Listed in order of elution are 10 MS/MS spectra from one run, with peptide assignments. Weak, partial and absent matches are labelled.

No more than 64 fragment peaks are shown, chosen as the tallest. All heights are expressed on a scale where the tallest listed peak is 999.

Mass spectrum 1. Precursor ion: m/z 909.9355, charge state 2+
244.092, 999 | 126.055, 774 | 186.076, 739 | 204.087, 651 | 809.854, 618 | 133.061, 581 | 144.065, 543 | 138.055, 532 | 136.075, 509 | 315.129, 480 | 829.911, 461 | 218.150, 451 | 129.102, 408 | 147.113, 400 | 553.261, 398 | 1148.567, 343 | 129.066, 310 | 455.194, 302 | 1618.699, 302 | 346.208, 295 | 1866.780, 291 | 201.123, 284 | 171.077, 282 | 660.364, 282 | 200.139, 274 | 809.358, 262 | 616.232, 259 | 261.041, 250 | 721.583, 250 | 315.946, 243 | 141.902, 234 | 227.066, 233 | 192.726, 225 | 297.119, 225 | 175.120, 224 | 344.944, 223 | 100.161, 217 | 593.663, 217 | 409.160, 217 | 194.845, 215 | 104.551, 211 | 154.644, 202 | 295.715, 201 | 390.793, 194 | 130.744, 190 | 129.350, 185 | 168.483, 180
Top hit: DQANELNM(+15.99)QVSNLGAAK (0.90)
Precursor mass error: -0.7 ppm
Observed mass: 1817.856 Da
What each peak is:
244.092: b2
315.129: b3
218.150: y2
129.102: y1-18
147.113: y1
1148.567: y11
346.208: y4
201.123: y2-17
660.364: y7
200.139: y2-18
227.066: b2-17
297.119: b3-18

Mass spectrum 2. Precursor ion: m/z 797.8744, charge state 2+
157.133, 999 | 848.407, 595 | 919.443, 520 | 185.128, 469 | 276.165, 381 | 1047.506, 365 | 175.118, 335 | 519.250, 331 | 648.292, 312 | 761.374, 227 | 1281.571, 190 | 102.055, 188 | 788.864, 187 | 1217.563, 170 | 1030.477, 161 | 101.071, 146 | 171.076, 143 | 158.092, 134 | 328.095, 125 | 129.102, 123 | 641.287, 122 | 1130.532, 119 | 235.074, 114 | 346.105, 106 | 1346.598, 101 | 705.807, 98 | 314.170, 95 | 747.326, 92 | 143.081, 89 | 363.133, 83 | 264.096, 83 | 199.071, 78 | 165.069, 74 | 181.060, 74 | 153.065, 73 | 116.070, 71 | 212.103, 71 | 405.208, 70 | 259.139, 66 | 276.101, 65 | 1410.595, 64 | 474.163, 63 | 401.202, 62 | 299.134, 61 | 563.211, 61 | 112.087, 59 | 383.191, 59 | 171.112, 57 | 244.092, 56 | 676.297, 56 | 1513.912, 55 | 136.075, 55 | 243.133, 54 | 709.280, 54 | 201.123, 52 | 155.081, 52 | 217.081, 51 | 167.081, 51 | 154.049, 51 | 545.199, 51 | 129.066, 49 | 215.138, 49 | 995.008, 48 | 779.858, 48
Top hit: AIESM(+15.99)QASLENETR (0.99)
Precursor mass error: +2.4 ppm
Observed mass: 1593.734 Da
What each peak is:
157.133: a2
848.407: y7
919.443: y8
185.128: b2
276.165: y2
1047.506: y9
175.118: y1
519.250: y4
648.292: y5
761.374: y6
1281.571: y11
102.055: E immonium
788.864: precursor-18^2
1217.563: y11-64
1030.477: y9-17
101.071: Q immonium
158.092: y1-17
641.287: y11^2
1130.532: y10-64
235.074: internal SM(+15.99)
705.807: y12^2
314.170: b3
747.326: b7
363.133: internal SM(+15.99)Q
199.071: internal ES-18
405.208: y3
259.139: y2-17
276.101: internal M(+15.99)Q
401.202: b4
112.087: R-17 immonium
383.191: b4-18
244.092: internal EN
676.297: b6
243.133: internal IE
201.123: internal SL
217.081: internal ES
215.138: internal IE-28

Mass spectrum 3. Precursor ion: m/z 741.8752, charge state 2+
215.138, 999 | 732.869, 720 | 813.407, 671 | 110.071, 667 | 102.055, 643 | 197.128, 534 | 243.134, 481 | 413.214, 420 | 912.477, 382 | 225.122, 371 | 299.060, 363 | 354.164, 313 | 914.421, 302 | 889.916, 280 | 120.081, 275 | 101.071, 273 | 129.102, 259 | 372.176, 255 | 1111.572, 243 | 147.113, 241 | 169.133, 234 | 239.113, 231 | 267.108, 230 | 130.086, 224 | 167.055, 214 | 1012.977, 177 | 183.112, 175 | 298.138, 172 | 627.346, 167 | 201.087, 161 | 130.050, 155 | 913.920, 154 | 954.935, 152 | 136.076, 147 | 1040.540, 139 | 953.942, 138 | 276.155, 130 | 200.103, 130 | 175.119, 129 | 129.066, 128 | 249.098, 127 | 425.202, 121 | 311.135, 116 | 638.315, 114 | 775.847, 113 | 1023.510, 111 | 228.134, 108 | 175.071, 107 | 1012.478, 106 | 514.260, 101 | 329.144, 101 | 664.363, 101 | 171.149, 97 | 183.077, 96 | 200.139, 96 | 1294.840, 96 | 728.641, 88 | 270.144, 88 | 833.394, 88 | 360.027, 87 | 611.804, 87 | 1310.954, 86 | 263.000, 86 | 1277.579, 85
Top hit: ELEAQVADLTHEK (0.99)
Precursor mass error: -0.2 ppm
Observed mass: 1481.736 Da
What each peak is:
215.138: a2
732.869: precursor-18^2
813.407: y7
110.071: H immonium
102.055: a1
243.134: b2
413.214: y3
912.477: y8
225.122: b2-18
354.164: b3-18
101.071: Q immonium
129.102: y1-18
372.176: b3
1111.572: y10
147.113: y1
239.113: internal TH
267.108: internal HE
130.086: y1-17
627.346: y5
201.087: internal EA
1040.540: y9
276.155: y2
200.103: internal AQ
249.098: internal HE-18
425.202: b4-18
311.135: internal EAQ-18
1023.510: y9-17
228.134: internal QV
514.260: y4
329.144: internal EAQ
183.077: internal EA-18
200.139: internal QV-28
611.804: y11-18^2

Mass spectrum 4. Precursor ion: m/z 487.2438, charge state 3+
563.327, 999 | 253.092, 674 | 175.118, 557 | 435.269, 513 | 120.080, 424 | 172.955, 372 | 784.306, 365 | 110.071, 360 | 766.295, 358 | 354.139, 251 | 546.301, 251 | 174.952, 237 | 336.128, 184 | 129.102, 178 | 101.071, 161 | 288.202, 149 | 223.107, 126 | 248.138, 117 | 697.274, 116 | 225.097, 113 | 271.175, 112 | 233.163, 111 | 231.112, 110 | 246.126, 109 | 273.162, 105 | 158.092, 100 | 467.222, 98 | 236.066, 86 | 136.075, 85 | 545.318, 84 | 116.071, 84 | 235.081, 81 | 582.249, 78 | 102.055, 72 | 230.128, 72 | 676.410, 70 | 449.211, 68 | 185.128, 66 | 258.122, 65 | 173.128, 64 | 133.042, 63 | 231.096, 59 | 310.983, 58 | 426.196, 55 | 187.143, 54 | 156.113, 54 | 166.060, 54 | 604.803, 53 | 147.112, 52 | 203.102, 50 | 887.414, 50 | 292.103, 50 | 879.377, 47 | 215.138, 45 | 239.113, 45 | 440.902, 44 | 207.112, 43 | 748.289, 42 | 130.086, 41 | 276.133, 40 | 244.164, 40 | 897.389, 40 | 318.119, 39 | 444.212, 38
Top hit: DHTIDDSIQFIR (0.99)
Precursor mass error: -0.5 ppm
Observed mass: 1458.710 Da
What each peak is:
563.327: y4
253.092: b2
175.118: y1
435.269: y3
120.080: F immonium
784.306: b7
110.071: H immonium
766.295: b7-18
354.139: b3
546.301: y4-17
336.128: b3-18
101.071: Q immonium
288.202: y2
248.138: internal QF-28
697.274: b6
225.097: a2
271.175: y2-17
158.092: y1-17
467.222: b4
545.318: y4-18
235.081: b2-18
582.249: b5
676.410: y5
449.211: b4-18
187.143: internal TI-28
879.377: b8-18
215.138: internal TI
239.113: internal HT
276.133: internal QF
897.389: b8

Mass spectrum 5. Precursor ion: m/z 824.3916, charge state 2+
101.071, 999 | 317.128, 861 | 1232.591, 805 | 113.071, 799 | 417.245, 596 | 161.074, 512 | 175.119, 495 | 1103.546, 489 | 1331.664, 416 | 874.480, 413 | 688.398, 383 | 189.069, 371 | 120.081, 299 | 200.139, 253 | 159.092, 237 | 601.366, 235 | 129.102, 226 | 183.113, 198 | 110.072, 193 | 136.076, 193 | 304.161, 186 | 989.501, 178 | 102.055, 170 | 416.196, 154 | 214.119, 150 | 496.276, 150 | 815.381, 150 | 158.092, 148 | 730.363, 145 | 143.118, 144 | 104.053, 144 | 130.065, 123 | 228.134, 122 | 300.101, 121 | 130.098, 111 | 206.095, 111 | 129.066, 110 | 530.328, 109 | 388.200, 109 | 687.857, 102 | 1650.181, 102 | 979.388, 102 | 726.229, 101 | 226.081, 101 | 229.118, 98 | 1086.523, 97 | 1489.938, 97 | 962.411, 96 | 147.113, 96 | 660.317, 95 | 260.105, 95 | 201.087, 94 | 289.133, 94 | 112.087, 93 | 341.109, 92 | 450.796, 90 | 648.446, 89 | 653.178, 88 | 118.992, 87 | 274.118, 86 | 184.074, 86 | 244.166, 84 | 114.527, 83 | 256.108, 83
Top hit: GMQVENDWSAILER (0.99)
Precursor mass error: -2.2 ppm
Observed mass: 1646.769 Da
What each peak is:
101.071: Q immonium
317.128: b3
1232.591: y10
417.245: y3
161.074: a2
175.119: y1
1103.546: y9
1331.664: y11
874.480: y7
688.398: y6
189.069: b2
200.139: internal QV-28
159.092: W immonium
601.366: y5
304.161: y2
989.501: y8
102.055: E immonium
416.196: b4
815.381: precursor-18^2
158.092: y1-17
730.363: y12^2
104.053: M immonium
228.134: internal QV
300.101: b3-17
530.328: y4
388.200: a4
229.118: internal VE
1086.523: y9-17
260.105: internal MQ
289.133: a3
112.087: R-17 immonium
274.118: internal WS
256.108: internal WS-18

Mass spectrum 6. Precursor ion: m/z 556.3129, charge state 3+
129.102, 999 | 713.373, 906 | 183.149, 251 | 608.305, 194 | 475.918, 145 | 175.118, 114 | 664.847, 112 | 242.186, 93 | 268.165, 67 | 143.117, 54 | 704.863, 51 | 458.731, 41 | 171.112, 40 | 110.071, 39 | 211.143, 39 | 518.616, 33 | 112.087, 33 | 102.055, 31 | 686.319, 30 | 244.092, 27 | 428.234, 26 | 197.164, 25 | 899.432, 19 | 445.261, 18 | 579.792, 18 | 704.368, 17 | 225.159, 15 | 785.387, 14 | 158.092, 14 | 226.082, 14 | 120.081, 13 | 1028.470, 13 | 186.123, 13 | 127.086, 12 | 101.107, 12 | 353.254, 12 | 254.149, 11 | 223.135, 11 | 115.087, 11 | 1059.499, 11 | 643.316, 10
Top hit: LKPIGLENVEENRR (0.99)
Precursor mass error: +0.4 ppm
Observed mass: 1665.917 Da
What each peak is:
713.373: y12^2
183.149: internal PI-28
608.305: y10^2
475.918: y12^3
175.118: y1
664.847: y11^2
242.186: b2
268.165: internal PIG
143.117: internal IG-28
704.863: y12-17^2
458.731: y7^2
171.112: internal IG
211.143: internal PI
518.616: y13^3
112.087: R-17 immonium
102.055: E immonium
686.319: y5-17
244.092: internal EN
428.234: y3-17
899.432: y7-17
445.261: y3
579.792: y9^2
704.368: y12-18^2
225.159: b2-17
785.387: y6-17
158.092: y1-17
226.082: internal EN-18
1028.470: y8-17
101.107: K immonium
223.135: y3^2

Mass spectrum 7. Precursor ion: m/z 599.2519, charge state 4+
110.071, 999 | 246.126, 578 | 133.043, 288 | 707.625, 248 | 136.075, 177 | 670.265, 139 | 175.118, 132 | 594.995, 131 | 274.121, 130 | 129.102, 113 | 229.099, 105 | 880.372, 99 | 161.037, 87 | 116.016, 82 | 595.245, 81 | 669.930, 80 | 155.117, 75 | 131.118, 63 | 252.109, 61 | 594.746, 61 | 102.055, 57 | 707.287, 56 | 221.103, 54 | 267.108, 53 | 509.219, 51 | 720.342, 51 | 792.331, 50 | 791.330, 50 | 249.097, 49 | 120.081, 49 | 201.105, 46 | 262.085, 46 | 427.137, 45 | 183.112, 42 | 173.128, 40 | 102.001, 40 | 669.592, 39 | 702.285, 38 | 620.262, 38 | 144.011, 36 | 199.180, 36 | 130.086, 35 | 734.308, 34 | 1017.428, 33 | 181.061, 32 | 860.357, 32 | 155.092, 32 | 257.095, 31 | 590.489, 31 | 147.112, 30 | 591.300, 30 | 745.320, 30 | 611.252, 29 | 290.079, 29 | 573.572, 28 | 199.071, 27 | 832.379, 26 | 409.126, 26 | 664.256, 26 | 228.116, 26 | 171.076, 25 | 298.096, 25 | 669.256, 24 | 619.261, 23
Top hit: C(+57.02)LLC(+57.02)EHNTEGYHC(+57.02)EQC(+57.02)KR (0.99)
Precursor mass error: +0.6 ppm
Observed mass: 2392.978 Da
What each peak is:
110.071: H immonium
246.126: a2
133.043: a1
707.625: y16^3
136.075: Y immonium
670.265: y15^3+i
175.118: y1
594.995: precursor-17^4
274.121: b2
880.372: y6
595.245: precursor-17^4+i
669.930: y15^3
252.109: internal HN
594.746: precursor-18^4
102.055: E immonium
267.108: internal EH
509.219: y7^2
720.342: y5
791.330: y12^2
249.097: internal EH-18
262.085: internal C(+57.02)E-28
427.137: internal C(+57.02)EH
734.308: y11^2
1017.428: y7
591.300: y4
745.320: y17^3
290.079: internal C(+57.02)E
573.572: y13^3
409.126: internal C(+57.02)EH-18
298.096: internal HC(+57.02)
619.261: y9^2

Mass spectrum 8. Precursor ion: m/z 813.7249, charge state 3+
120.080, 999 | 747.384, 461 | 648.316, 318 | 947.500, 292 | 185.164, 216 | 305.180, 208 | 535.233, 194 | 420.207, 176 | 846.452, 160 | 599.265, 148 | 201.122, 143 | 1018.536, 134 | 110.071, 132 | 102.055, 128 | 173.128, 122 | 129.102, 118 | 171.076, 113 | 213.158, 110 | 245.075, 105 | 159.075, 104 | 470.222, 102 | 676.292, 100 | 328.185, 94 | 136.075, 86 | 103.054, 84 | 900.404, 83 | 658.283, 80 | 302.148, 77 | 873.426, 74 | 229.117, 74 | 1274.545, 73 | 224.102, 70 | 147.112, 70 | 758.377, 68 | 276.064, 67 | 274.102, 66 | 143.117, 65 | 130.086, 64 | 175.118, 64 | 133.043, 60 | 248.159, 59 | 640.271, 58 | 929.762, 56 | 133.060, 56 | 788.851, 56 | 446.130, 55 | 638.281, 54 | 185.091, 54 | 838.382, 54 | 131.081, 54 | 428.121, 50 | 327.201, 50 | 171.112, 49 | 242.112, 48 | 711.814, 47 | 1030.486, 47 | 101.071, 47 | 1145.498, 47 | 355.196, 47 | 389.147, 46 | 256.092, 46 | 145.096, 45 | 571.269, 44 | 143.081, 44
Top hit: VIDC(+57.02)STPSGLDEFATVVLDDGTK (0.99)
Precursor mass error: +0.2 ppm
Observed mass: 2438.153 Da
What each peak is:
120.080: F immonium
747.384: y7
648.316: y6
947.500: y9
185.164: a2
305.180: y3
535.233: y5
420.207: y4
846.452: y8
599.265: internal PSGLDE
201.122: internal TV
1018.536: y10
102.055: E immonium
173.128: internal TV-28
129.102: y1-18
213.158: b2
245.075: internal DE
159.075: internal GT
470.222: internal PSGLD
676.292: b6
328.185: b3
658.283: b6-18
873.426: y17-18^2
229.117: internal ID
1274.545: b12
224.102: internal PSG-18
147.112: y1
276.064: internal DC(+57.02)
274.102: internal DGT
143.117: internal GL-28
130.086: y1-17
133.043: C(cam) immonium
248.159: y2
185.091: internal PS
131.081: internal GT-28
171.112: internal GL
242.112: internal PSG
1030.486: b10
1145.498: b11
355.196: internal PSGL
389.147: internal IDC(+57.02)
256.092: internal DGT-18

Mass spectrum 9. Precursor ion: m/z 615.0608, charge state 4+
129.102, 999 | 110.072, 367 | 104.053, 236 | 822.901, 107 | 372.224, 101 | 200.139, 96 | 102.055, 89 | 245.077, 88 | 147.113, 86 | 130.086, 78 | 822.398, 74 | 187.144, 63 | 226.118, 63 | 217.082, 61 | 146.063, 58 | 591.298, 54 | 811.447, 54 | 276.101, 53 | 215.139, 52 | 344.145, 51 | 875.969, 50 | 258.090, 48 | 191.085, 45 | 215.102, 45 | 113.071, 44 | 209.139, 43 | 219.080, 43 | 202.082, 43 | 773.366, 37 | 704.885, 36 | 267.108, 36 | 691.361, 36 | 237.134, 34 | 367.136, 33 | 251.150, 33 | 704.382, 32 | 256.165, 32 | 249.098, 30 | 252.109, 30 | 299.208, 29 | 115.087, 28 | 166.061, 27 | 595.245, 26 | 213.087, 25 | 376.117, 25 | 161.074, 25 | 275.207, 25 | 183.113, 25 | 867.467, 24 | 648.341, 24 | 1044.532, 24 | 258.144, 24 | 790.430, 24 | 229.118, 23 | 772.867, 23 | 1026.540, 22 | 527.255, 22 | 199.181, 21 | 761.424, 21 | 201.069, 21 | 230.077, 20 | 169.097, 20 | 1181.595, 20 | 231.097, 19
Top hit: MSGMSNVETIIIHNDLDSKPQK (0.90)
Precursor mass error: +4.1 ppm
Observed mass: 2456.214 Da
What each peak is:
129.102: y1-18
110.072: H immonium
104.053: M immonium
372.224: y3
102.055: E immonium
147.113: y1
130.086: y1-17
591.298: y10^2
811.447: y14^2
276.101: b3
344.145: internal DLD
875.969: y15^2
258.090: b3-18
191.085: a2
219.080: b2
704.885: y12^2+i
367.136: internal HND
704.382: y12^2
1044.532: y9
258.144: y2-17
201.069: b2-18
1181.595: y10

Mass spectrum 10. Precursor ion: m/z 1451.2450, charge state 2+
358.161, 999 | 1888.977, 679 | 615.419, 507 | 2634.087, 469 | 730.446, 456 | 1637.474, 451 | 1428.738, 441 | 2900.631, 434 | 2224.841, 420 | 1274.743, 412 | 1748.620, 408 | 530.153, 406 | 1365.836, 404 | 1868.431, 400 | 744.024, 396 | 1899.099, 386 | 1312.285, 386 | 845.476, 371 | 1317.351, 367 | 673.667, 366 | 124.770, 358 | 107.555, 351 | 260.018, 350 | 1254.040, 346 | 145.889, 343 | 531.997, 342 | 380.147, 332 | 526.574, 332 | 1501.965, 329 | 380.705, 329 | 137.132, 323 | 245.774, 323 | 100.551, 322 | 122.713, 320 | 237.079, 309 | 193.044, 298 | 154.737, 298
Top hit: IEDVQISDLGEAEEVSITKDDTLILR (0.60)
Observed mass: 2900.475 Da
What each peak is:
358.161: b3
1888.977: y17
615.419: y5
730.446: y6
1274.743: y11
845.476: y7

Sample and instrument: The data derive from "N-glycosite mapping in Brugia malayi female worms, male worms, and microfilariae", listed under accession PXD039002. The sample comes from Brugia malayi. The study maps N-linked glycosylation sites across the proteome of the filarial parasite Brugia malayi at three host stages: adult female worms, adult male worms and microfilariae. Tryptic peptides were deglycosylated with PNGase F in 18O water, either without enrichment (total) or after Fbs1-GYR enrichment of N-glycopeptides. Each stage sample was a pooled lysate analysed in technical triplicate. Sample details: material: whole worms; time: adult male; treatment: PNGase F deglycosylation in 18O water; extract: total tryptic peptides (no enrichment). Proteins were subjected to digestion with trypsin. The experiment used Q Exactive as its mass spectrometer.